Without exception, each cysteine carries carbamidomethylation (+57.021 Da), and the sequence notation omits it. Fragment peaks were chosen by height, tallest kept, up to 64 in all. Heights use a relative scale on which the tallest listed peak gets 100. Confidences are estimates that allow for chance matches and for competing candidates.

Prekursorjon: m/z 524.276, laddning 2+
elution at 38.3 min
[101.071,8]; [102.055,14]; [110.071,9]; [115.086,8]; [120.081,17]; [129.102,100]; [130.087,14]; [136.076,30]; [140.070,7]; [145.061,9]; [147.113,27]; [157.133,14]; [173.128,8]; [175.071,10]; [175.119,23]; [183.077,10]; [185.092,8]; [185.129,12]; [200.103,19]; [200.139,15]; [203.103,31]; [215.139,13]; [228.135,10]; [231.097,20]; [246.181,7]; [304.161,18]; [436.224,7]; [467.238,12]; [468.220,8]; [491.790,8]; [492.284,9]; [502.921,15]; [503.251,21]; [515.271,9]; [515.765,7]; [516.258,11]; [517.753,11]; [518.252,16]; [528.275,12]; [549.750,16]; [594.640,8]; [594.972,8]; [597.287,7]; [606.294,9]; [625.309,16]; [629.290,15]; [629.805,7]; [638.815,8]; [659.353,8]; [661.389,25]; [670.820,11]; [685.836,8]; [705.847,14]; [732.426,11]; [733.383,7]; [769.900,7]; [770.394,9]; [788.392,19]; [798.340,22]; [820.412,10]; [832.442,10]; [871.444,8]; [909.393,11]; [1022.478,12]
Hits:
  SGGNAGASISVK: 0.90
Calculated mass: 1046.5356 Da
Explained intensity: 23%
Backbone bonds with an ion: 5 of 11
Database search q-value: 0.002
Precursor neutral mass: 1046.537 Da
Order not shown by the fragments: S1-G2, G3-N4, G6-S10
Identified fragments:
  147.11 y1
  246.18 y2
  661.39 y7
  732.43 y8
  145.06 b2
  129.10 y1-18
  130.09 y1-17
  515.27 parent-18^2
  515.77 parent-17^2

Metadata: Cleavage enzyme: trypsin. Precursors were fragmented using HCD; instrument: Orbitrap Exploris 480.